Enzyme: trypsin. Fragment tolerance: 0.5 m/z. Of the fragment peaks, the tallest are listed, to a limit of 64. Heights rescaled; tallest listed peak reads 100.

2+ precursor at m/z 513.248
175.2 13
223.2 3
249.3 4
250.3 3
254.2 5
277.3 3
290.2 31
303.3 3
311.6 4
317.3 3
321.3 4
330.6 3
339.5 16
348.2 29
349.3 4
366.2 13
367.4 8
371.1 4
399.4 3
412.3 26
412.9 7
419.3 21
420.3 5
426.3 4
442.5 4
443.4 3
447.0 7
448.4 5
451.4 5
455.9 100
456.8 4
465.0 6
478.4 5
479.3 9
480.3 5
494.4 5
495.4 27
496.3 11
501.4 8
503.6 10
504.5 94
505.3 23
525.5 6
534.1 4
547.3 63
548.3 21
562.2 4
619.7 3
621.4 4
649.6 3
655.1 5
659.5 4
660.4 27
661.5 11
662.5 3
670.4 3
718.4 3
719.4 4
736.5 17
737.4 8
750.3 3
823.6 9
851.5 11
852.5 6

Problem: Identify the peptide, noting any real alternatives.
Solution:
#1 DSYIKEDR [99%]

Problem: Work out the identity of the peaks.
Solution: a2 or y1 at 175.2, y2 at 290.2, b3-18 at 348.2, b3 at 366.2, y6^2 at 412.3, y3 at 419.3, y3 iso1 at 420.3, y7^2 at 455.9, b4 at 479.3, parent-18^2 at 504.5, y4 at 547.3, y4 iso1 at 548.3, y5 at 660.4, y5 iso1 at 661.5, b6-18 at 718.4, b6-17 at 719.4, b6 at 736.5, b6 iso1 at 737.4, y6 at 823.6, b7 at 851.5, b7 iso1 at 852.5

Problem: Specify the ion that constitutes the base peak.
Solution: mz=455.9; ion=y7^2; description=the last 7 residues (SYIKEDR), charge 2+

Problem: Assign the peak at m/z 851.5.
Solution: You are looking at b7 at m/z 851.5, which corresponds to the first 7 residues (DSYIKED), charge 1+.